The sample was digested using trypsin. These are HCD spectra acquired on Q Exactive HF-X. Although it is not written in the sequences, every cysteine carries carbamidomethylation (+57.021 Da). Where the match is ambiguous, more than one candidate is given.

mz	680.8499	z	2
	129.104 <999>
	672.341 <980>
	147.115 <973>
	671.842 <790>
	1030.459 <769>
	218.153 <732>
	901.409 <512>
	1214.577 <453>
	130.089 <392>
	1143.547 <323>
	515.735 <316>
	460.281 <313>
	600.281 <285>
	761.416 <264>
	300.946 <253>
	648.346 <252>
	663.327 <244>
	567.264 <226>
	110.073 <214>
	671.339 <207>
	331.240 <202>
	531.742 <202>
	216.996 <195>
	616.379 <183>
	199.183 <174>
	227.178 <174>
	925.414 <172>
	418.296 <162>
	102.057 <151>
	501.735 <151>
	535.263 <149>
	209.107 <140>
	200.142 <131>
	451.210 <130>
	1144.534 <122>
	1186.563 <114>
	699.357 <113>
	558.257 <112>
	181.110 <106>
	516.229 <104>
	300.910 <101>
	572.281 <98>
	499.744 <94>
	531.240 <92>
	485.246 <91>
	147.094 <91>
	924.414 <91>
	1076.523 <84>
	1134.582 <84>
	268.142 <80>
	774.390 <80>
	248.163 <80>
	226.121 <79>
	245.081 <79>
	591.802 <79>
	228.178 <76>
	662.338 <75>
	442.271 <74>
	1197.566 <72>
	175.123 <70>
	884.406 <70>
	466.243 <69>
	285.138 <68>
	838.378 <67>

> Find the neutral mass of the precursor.
1359.685 Da = 2 × (m/z − 1.00728).

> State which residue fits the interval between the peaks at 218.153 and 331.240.
The gap equals 113.087 and corresponds to leucine or isoleucine (L/I), which has a residue mass of 113.084.

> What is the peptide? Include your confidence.
QRAEDVSDELAK
Chance of being right: 99%

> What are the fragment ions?
| m/z | ion |
|---|---|
| 102.057 | imm E |
| 129.104 | y1-18 |
| 130.089 | y1-17 |
| 147.115 | y1 |
| 200.142 | y2-18 |
| 218.153 | y2 |
| 245.081 | internal ED |
| 268.142 | b2-17 |
| 331.240 | y3 |
| 442.271 | y4-18 |
| 451.210 | b8^2 |
| 460.281 | y4 |
| 485.246 | b4 |
| 515.735 | b9^2 |
| 572.281 | b10^2 |
| 600.281 | b5 |
| 662.338 | y6 |
| 671.842 | precursor-18^2 |
| 672.341 | precursor-17^2 |
| 699.357 | b6 |
| 761.416 | y7 |
| 901.409 | b8 |
| 1030.459 | b9 |
| 1076.523 | y10 |
| 1143.547 | b10 |
| 1197.566 | b11-17 |
| 1214.577 | b11 |

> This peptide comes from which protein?
ABC transporter ATP-binding protein (RAK27_02765, A0AAW9K1C2, Carnobacterium maltaromaticum), residues 216 to 227.

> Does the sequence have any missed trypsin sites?
The number of missed sites is 1: after R2.